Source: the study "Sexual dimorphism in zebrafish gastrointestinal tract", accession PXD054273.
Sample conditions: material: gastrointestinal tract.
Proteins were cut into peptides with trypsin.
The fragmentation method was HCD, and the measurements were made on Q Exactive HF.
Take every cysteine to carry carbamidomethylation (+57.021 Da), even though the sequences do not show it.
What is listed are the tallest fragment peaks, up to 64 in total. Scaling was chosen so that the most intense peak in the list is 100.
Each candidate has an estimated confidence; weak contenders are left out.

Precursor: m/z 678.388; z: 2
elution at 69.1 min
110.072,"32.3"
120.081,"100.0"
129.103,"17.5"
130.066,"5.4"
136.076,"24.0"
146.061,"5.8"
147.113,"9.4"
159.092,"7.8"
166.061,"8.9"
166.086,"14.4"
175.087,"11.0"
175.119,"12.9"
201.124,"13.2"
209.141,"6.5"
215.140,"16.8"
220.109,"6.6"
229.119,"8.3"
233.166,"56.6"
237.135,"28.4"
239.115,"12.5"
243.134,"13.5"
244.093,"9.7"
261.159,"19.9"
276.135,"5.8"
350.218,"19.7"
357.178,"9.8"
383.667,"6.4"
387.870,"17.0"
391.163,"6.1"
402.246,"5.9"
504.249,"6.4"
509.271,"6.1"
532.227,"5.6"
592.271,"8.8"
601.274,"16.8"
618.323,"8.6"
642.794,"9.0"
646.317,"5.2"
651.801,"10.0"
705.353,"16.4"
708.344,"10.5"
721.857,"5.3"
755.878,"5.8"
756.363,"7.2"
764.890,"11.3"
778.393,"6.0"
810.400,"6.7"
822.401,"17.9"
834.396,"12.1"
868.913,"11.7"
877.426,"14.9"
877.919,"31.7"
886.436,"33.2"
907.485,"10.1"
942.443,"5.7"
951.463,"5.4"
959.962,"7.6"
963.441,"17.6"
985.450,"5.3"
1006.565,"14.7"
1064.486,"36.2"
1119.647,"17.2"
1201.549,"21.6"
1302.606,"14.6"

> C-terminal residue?
Residue: lysine (K).

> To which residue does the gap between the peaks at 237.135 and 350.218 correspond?
The distance between the peaks is 113.083, which fits the residue mass of leucine or isoleucine (L/I), 113.084.

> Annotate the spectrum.
147.11 y1+ | 261.16 y2+ | 509.27 y4+ | 907.49 y8+ | 1006.57 y9+ | 1119.65 y10+ | 237.14 b2+ | 350.22 b3+ | 129.10 y1-H2O+ | 209.14 a2+ | 110.07 imm. H | 120.08 imm. F

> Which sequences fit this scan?
VHLVGIDIFTNK - 99%
Likely also present: LFQDLLTHTEESSENIR [z=3] - 175.12 y1+ | 402.25 y3+ | 504.25 b4+ | 618.32 y5+ | 705.35 y6+ | 834.40 y7+ | 963.44 y8+ | 1064.49 y9+ | 1201.55 y10+